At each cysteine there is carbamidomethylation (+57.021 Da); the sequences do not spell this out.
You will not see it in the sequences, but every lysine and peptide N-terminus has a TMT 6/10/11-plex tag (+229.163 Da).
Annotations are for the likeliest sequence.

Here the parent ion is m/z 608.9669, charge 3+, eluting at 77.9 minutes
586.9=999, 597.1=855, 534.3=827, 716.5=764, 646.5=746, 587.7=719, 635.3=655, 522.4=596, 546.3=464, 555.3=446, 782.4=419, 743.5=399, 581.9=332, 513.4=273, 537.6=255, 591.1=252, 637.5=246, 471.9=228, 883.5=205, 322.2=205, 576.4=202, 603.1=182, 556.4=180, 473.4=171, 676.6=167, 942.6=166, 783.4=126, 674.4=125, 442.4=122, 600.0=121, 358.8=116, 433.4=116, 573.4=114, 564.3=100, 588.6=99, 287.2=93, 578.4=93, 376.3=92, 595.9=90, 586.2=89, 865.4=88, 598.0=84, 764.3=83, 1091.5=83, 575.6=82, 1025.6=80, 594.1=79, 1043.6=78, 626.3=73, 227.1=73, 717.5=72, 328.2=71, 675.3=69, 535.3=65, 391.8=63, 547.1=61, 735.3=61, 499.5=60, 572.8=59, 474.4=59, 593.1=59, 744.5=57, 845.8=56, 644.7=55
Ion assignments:
y2 322.2
b4^2 358.8
y6^2 391.8
y7-H2O^2 433.4
b2 or y7^2 442.4
b6^2 471.9
b7-H2O^2 513.4
b7^2 522.4
y4 534.3
y4 13C 535.3
y9^2 555.3
b8-H2O^2 586.9
b8^2 595.9
parent-H2O^3 603.1
y10-H2O^2 626.3
y5 635.3
b9-H2O^2 637.5
b9^2 646.5
b4 716.5
b4 13C 717.5
b11-H2O^2 743.5
y6 782.4
y6 13C 783.4
y7-H2O 865.4
y7 883.5
b6 942.6
b7-H2O 1025.6
b7 1043.6
y9-H2O 1091.5
Likeliest peptide: LVNCPETFTPDM(+15.99)R
Certainty: secure, 99%
Lower-ranked matches: none close
Modifications: oxidation on M12; Molecular formula: C75[13C]4H126N19[15N]O25S2; Mass error: +2.2 ppm; Explained intensity: 60%; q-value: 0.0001; Source protein: Pyruvate dehydrogenase phosphatase regulatory subunit, mitochondrial (PDPR, Q8NCN5); Observed mass: 1823.879 Da

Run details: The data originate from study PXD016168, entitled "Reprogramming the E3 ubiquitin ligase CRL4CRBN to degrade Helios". The origin of the sample is Homo sapiens. Recorded for this sample: run type: fraction series; strain: Jurkat; material: cells; health: T-cell acute lymphoblastic leukemia cell line; time: 4 hours; tmt channels: vehicle (DMSO) x3, ALV1 1 µM, ALV2 1 µM; fraction: 8. Protease for the digest: trypsin. Acquisition: CID on Orbitrap Fusion Lumos. Fragment masses are of low resolution, good to about 0.5 m/z.